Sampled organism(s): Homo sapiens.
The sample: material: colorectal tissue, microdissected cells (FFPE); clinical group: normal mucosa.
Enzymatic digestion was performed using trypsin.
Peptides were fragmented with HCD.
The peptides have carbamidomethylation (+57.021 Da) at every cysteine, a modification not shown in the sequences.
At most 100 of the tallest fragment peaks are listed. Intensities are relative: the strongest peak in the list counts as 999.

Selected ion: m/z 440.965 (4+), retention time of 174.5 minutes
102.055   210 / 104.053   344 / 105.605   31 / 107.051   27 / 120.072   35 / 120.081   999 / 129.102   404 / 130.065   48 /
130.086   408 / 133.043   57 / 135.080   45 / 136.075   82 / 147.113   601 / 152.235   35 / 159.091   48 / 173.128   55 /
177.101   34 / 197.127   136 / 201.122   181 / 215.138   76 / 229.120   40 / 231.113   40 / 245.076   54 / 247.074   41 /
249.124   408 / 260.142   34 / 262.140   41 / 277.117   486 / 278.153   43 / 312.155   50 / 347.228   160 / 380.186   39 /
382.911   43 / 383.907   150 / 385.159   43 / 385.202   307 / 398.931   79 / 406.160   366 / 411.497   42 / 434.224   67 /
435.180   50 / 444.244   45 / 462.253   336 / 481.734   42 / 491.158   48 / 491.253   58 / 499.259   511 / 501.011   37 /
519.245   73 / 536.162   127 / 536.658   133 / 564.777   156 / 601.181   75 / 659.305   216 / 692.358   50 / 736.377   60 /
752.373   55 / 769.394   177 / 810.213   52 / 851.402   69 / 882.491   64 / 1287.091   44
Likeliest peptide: FEELNMDLFRSTMK - very high, 99%
Modified residues: none
Formula: C77H121N19O24S2
Calculated monoisotopic mass: 1759.8273 Da
From protein: Endoplasmic reticulum chaperone BiP (HSPA5, P11021)
Residues: 327-340
Organism: Homo sapiens
Precursor neutral mass: 1759.831 Da
Order not shown by the fragments: F1-E2, F9-T12
Peak identities: 120.081 (imm F), 147.113 (y1), 499.259 (y8^2+), 277.117 (b2), 130.086 (y1-NH3), 249.124 (a2), 129.102 (y1-H2O), 406.160 (b3), 104.053 (imm M), 385.202 (y6^2+), 102.055 (imm E), 201.122 (int. DL-CO), 769.394 (y6), 564.777 (y9^2+), 519.245 (b4), 882.491 (y7), 752.373 (y6-NH3), 278.153 (y2), 247.074 (int. MD), 229.120 (int. DL), 260.142 (y2-H2O)